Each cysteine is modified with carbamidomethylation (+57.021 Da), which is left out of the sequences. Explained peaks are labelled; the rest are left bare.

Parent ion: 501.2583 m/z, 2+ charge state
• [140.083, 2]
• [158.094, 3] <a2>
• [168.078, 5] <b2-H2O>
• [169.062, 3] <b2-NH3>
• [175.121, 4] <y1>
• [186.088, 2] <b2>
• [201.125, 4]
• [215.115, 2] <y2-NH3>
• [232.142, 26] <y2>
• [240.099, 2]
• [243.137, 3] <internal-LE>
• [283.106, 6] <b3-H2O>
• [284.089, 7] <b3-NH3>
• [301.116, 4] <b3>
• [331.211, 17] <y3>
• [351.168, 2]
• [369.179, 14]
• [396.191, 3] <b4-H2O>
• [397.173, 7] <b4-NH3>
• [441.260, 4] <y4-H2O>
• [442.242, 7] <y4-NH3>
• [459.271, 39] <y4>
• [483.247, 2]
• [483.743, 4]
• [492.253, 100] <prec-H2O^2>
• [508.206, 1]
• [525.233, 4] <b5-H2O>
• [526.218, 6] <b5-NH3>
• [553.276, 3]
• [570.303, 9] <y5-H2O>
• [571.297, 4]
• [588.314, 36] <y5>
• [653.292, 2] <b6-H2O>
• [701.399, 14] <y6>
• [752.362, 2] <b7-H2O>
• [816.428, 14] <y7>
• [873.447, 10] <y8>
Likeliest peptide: QGDLEQVGR
Confidence in the match: firm
PTMs: none
Protein match: Protein phosphatase 1 regulatory subunit 27 (PPP1R27, Q86WC6)
Location: 40-48
Species: Homo sapiens
Observed mass: 1000.502 Da

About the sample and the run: Sample source (organism): Homo sapiens. Digestion of the proteins employed trypsin. Fragmentation | HCD.